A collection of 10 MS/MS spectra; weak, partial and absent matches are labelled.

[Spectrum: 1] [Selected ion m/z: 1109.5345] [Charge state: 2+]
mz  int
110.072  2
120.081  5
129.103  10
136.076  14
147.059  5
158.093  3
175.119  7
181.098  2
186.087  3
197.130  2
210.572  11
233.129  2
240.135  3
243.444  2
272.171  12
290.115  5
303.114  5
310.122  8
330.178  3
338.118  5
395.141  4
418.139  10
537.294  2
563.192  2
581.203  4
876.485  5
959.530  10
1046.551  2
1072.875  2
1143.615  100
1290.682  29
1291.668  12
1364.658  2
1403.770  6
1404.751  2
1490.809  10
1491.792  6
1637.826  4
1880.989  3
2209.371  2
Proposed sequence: YC[+71.0371]GADFSLFPSPYGSVALPR
Posterior probability: 0.90
Not ruled out: none
Protein: 2,3-diketo-5-methylthiopentyl-1-phosphate enolase (mtnW, O31666)
Matched peaks: imm F (120.081) | imm Y (136.076) | y1-17 (158.093) | y1 (175.119) | y2 (272.171) | internal C[+71.0371]GA (303.114) | a2 (310.122) | b2 (338.118) | b3 (395.141) | internal C[+71.0371]GAD (418.139) | b5-18 (563.192) | b5 (581.203) | y9 (959.530) | y10 (1046.551) | y11 (1143.615) | y12 (1290.682) | y13 (1403.770) | y14 (1490.809)

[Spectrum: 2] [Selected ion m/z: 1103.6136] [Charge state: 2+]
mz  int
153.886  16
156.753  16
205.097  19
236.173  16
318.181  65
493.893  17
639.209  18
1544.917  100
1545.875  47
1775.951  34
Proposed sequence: GFIIGC[+71.0371]PVAYALGVGFAPVRK
Posterior probability: 0.60
Not ruled out: none
Matched peaks: b2 (205.097) | b3 (318.181) | y15 (1544.917) | y17 (1775.951)

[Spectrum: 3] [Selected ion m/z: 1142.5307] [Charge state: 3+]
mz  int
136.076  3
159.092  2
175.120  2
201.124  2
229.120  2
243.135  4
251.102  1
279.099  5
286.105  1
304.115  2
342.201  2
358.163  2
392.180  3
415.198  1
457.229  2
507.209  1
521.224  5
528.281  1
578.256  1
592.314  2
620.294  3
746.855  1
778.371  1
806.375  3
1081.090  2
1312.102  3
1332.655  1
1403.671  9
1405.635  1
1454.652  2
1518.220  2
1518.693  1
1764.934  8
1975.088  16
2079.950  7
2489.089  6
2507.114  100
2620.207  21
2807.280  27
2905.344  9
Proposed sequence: YDIEVWIPSQDTYREISSC[+71.0371]SNFEAFQAR
Posterior probability: 0.90
Not ruled out: none
Protein: Serine--tRNA ligase (serS, P37464)
Matched peaks: imm Y (136.076) | imm W (159.092) | y1 (175.120) | internal IS (201.124) | internal DI (229.120) | internal IE (243.135) | a2 (251.102) | b2 (279.099) | internal IEV (342.201) | internal DIE (358.163) | b3 (392.180) | internal EVW (415.198) | internal DIEV (457.229) | b4 (521.224) | internal IEVW (528.281) | y5 (592.314) | b5 (620.294) | b6 (806.375) | y23^2 (1403.671) | y17 (2079.950) | y21-18 (2489.089) | y21 (2507.114) | y22 (2620.207) | b24 (2905.344)

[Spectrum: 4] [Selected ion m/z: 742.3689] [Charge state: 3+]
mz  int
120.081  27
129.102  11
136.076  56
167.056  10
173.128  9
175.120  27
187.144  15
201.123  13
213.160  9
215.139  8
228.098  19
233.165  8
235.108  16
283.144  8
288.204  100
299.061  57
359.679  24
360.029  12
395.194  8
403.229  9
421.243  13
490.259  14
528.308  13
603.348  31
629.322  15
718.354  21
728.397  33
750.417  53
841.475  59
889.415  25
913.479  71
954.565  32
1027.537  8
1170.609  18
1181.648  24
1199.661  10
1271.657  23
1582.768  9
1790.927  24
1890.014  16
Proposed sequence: DFTTNLEFGVIVGNPPYGER
Posterior probability: 0.60
Not ruled out: none
Matched peaks: imm F (120.081) | imm Y (136.076) | y1 (175.120) | a2 (235.108) | y6^2 (359.679) | y12^2 (629.322) | y6 (718.354) | y8 (889.415)

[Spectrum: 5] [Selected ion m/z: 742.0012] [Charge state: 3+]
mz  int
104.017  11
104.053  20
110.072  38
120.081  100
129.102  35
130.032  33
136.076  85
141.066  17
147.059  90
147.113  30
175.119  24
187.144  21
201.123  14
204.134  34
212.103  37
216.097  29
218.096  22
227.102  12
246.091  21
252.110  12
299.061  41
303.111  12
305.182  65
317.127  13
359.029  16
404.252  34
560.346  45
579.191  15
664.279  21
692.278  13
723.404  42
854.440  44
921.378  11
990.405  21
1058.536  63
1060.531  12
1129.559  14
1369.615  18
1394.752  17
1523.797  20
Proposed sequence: AC[+71.0371]AM[+15.9949]DISAAC[+71.0371]AGFMYGVVTGK
Posterior probability: 0.90
Not ruled out: none
Protein: Beta-ketoacyl-[acyl-carrier-protein] synthase III 1 (fabHA, O34746)
Matched peaks: imm M (104.053) | imm F (120.081) | y1-18 (129.102) | imm Y (136.076) | y1 (147.113) | internal IS (201.123) | y2 (204.134) | a2 (218.096) | b2 (246.091) | internal C[+71.0371]AG (303.111) | y3 (305.182) | b3 (317.127) | y4 (404.252) | y6 (560.346) | b5 (579.191) | a6 (664.279) | b6 (692.278) | y7 (723.404) | y8 (854.440) | b9 (921.378) | y10 (1058.536) | y11 (1129.559)

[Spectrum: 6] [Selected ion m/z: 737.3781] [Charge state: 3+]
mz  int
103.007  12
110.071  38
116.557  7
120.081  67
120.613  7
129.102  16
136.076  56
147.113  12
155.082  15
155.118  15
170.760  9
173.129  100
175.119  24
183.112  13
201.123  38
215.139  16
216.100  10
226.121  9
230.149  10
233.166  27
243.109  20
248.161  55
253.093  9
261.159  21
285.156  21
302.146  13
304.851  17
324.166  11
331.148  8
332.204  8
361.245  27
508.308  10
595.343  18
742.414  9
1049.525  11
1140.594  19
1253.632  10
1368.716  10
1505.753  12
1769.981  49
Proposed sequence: LSGGGAVYHDLGNLNFSFITK
Posterior probability: 0.99
Not ruled out: none
Intensity explained: 71%
Protein: Lipoate-protein ligase LplJ (lplJ, O07608)
Matched peaks: imm H (110.071) | imm F (120.081) | y1-18 (129.102) | imm Y (136.076) | y1 (147.113) | a2 (173.129) | b2-18 (183.112) | b2 (201.123) | internal IT (215.139) | a3 (230.149) | internal FI-28 (233.166) | internal GGGA (243.109) | y2 (248.161) | internal HD (253.093) | internal FI (261.159) | internal LGN (285.156) | y3 (361.245) | y4 (508.308) | y5 (595.343) | y6 (742.414) | y10 (1140.594) | y12 (1368.716)

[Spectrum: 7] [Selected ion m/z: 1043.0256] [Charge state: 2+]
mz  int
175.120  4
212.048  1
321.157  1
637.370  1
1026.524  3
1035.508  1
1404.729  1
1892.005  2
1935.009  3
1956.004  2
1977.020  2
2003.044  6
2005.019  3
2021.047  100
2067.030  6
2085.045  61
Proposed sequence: EGLQNM[+15.9949]TLRPYESIVYR
Posterior probability: 0.90
Not ruled out: none
Intensity explained: 37%
Protein: Trehalose-6-phosphate hydrolase (treA, P39795)
Matched peaks: y1 (175.120) | y2-17 (321.157) | y5 (637.370) | y8 (1026.524) | y16-64 (1892.005) | y16 (1956.004) | p (2085.045)

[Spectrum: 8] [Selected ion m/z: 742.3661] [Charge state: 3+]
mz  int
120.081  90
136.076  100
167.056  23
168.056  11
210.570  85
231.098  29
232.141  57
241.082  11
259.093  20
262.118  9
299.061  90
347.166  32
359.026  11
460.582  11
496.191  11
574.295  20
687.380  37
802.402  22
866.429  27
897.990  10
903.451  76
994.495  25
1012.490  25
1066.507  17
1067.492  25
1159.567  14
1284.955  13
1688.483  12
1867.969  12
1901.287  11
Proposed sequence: EELGDRIAQFYTDLNIDGR
Posterior probability: 0.99
Not ruled out: none
Intensity explained: 64%
Protein: DNA-directed RNA polymerase subunit delta (rpoE, P12464)
Matched peaks: imm F (120.081) | imm Y (136.076) | a2 (231.098) | y2 (232.141) | b2-18 (241.082) | b2 (259.093) | y3 (347.166) | y5 (574.295) | y6 (687.380) | y7 (802.402) | b8-18 (866.429) | y8 (903.451) | b9-18 (994.495) | b9 (1012.490) | y9 (1066.507) | b10 (1159.567)

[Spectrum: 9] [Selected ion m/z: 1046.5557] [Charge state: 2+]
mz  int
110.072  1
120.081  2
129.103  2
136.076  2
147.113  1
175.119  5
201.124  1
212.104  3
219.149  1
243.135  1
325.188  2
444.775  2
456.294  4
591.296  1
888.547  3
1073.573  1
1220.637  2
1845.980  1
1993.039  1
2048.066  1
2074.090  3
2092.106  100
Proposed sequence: VFGGTFFVFSDYLRPAIR
Posterior probability: 0.90
Not ruled out: none
Intensity explained: 87%
Protein: Transketolase (tkt, P45694)
Matched peaks: imm F (120.081) | imm Y (136.076) | y1 (175.119) | a2 (219.149) | y4 (456.294) | b6-18 (591.296) | y7 (888.547) | y9-17 (1073.573) | y10-17 (1220.637) | y16 (1845.980) | y17 (1993.039) | p (2092.106)

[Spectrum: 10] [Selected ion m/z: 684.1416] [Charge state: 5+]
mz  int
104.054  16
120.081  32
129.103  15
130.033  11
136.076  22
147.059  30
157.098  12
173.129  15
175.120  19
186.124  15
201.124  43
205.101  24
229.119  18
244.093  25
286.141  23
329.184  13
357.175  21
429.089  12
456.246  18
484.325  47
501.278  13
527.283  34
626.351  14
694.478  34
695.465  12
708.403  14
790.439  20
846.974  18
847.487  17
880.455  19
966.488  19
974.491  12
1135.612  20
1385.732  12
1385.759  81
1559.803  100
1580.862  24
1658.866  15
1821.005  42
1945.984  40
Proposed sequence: AGDLVAVSGMEDINVGETVC[+71.0371]PVDHQDPLPVLR
Posterior probability: 0.90
Not ruled out: none
Protein: Large ribosomal subunit assembly factor BipA (bipA, O07631)
Matched peaks: imm M (104.054) | internal VG-28 (129.103) | internal VG (157.098) | internal TV-28 (173.129) | y1 (175.120) | internal TV (201.124) | internal DL (229.119) | b3 (244.093) | internal GDL (286.141) | a4 (329.184) | b4 (357.175) | b5 (456.246) | y4 (484.325) | b6 (527.283) | b7 (626.351) | y15^2 (880.455) | y12 (1385.759) | y13 (1559.803) | y14 (1658.866) | y17 (1945.984)

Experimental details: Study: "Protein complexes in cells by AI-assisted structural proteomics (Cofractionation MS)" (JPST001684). Sample from Bacillus subtilis subsp. subtilis str. 168. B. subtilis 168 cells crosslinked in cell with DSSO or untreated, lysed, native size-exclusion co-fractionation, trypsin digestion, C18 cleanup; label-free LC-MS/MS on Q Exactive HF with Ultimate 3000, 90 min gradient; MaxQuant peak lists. enzyme=trypsin.